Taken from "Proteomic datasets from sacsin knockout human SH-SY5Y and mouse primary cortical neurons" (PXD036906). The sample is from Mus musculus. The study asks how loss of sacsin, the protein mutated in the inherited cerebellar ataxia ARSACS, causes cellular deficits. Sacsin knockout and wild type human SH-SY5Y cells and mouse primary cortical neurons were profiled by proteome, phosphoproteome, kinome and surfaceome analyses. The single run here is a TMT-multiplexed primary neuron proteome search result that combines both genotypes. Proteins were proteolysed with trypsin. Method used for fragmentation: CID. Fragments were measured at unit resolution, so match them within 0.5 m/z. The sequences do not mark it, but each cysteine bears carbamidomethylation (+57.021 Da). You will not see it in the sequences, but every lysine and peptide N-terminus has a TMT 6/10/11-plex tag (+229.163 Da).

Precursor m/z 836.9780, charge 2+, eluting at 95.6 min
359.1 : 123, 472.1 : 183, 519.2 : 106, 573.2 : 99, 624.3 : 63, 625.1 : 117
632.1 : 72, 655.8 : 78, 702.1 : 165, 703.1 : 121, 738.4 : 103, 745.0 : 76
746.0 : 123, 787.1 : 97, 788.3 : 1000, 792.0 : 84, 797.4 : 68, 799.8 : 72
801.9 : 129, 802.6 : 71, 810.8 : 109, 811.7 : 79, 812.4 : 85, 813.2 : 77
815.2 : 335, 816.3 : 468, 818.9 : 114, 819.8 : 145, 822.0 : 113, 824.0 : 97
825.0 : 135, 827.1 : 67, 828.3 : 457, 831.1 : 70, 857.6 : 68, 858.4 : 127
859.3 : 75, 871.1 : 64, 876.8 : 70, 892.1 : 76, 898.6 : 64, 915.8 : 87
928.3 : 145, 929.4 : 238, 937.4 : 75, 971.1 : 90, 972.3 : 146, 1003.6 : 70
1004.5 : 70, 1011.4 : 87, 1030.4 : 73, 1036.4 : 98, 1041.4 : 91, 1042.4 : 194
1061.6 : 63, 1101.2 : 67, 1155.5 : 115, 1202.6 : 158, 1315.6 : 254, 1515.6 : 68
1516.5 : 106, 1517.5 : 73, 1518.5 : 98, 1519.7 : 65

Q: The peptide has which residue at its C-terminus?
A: Arginine [R].

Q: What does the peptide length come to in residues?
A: A total of 12 residues.

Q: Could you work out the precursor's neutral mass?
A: Take the m/z, subtract 1.00728, multiply what remains by 2, and you get 1671.941 Da.

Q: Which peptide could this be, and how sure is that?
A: ELTELLLLCPSR (confidence 0.99)

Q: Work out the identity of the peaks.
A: precursor-H2O++ 828.3, b5 815.2, b2 472.1, b4 702.1, b6 928.3, y7 858.4, y3 or b1 359.1, y4 519.2, b3 573.2, b7 1041.4, y6 745.0, y7 M+1 859.3, y5 632.1, b5-H2O 797.4

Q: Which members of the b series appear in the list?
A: b2, b3, b4, b5, b6 and b7.

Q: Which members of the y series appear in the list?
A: y4, y5, y6 and y7.

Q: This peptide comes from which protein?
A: PR domain zinc finger protein 8 (Prdm8, Q8BZ97), residues 133 to 144.